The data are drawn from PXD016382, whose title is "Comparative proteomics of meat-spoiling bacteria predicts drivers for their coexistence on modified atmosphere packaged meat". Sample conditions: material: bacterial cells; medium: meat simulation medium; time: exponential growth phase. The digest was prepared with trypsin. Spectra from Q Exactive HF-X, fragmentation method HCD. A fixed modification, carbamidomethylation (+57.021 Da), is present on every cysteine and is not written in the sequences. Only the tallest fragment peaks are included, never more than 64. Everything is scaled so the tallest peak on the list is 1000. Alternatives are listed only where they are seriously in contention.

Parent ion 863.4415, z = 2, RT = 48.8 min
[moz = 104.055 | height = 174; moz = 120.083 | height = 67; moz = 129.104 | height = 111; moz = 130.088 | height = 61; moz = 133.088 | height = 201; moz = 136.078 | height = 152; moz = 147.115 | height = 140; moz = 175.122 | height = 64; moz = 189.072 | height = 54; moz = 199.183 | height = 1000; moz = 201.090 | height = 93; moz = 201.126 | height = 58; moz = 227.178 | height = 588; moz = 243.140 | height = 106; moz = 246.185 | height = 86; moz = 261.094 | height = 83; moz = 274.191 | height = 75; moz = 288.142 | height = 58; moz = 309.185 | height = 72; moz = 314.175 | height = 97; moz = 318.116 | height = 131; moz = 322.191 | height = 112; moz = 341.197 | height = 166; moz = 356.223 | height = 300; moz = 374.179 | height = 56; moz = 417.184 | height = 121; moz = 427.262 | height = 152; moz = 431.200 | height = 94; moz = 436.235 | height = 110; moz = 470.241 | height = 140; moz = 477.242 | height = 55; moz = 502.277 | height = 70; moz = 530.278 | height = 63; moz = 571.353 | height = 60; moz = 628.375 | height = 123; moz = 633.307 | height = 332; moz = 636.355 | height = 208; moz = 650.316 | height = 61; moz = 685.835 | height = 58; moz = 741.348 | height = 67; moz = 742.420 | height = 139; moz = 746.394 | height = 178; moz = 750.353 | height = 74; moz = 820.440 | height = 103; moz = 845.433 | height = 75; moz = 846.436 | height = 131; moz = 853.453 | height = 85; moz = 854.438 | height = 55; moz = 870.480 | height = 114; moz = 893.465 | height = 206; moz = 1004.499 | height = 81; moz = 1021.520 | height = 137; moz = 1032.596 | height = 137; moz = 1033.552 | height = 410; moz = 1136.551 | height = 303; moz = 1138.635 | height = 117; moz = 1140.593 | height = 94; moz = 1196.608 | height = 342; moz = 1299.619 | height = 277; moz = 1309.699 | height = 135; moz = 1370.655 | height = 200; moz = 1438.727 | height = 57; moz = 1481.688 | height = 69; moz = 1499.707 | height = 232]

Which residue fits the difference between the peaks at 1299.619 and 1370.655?
Measured gap 71.036 versus residue mass 71.037: a match to alanine (A).

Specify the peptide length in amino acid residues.
Residue count: 14.

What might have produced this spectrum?
LIEAYDQFIYEGHK [99%]

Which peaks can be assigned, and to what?
199.18  a2
227.18  b2
633.31  y5
1136.55  y9
356.22  b3
1299.62  y10
1499.71  y12
893.47  y7
1370.66  y11
746.39  y6
341.20  y3
136.08  immonium Y
427.26  b4
147.12  y1
470.24  y4
1021.52  y8
129.10  y1-H2O
314.18  IEA internal
201.09  EA internal
1004.50  y8-NH3
750.35  y12^2
1481.69  y12-H2O
120.08  immonium F
741.35  y12-H2O^2
650.32  y10^2
130.09  y1-NH3
685.84  y11^2
477.24  IEAY internal
854.44  prec-H2O^2

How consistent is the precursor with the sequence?
Theory gives m/z 863.4278; the error is then +15.9 ppm.

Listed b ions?
b2, b3 and b4.

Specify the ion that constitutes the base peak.
The ion a2 accounts for m/z 199.183: the first 2 residues (LI), charge 1+, minus CO.

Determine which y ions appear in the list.
y1, y3, y4, y5, y6, y7, y8, y9, y10, y11 and y12.